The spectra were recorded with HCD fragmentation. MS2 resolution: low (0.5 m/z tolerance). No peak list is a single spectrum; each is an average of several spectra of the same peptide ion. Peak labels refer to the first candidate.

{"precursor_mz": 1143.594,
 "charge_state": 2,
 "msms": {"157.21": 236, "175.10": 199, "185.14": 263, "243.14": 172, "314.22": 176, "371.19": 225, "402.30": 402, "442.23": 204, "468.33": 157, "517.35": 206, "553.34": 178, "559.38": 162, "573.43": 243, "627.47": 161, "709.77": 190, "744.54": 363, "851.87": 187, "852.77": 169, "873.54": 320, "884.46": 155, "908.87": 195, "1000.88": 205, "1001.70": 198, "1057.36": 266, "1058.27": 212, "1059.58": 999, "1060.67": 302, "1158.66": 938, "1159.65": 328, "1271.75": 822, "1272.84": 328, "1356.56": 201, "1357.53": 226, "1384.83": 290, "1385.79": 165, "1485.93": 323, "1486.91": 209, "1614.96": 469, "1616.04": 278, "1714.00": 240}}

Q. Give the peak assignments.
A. 175.10 y_1+; 402.30 y_3+; 517.35 y_4+; 744.54 y_6+; 873.54 y_7+; 1059.58 y_8+; 1158.66 y_9+; 1271.75 y_10+; 1384.83 y_11+; 1485.93 y_12+; 1614.96 y_13+; 1714.00 y_14+; 185.14 b_2+; 314.22 b_3+; 573.43 b_6+; 627.47 y_10-H2O++; 884.46 b_9-H2O+; 157.21 a_2+ or y_1-H2O+; 1060.67 y_8+ 13C; 1159.65 y_9+ 13C; 1272.84 y_10+ 13C; 1385.79 y_11+ 13C; 1486.91 y_12+ 13C; 1616.04 y_13+ 13C

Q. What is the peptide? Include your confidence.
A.
- ALEMGAVETLIVWENLDINR (almost certain, 99%)

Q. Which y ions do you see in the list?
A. y1, y3, y4, y6, y7, y8, y9, y10, y11, y12, y13 and y14.

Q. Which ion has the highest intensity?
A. m/z: 1059.58 | Ion: y_8+ | Description: the last 8 residues (WENLDINR), charge 1+

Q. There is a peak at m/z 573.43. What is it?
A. At m/z 573.43 the ion is b_6+, which denotes the first 6 residues (ALEMGA), charge 1+.

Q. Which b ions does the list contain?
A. b2, b3 and b6.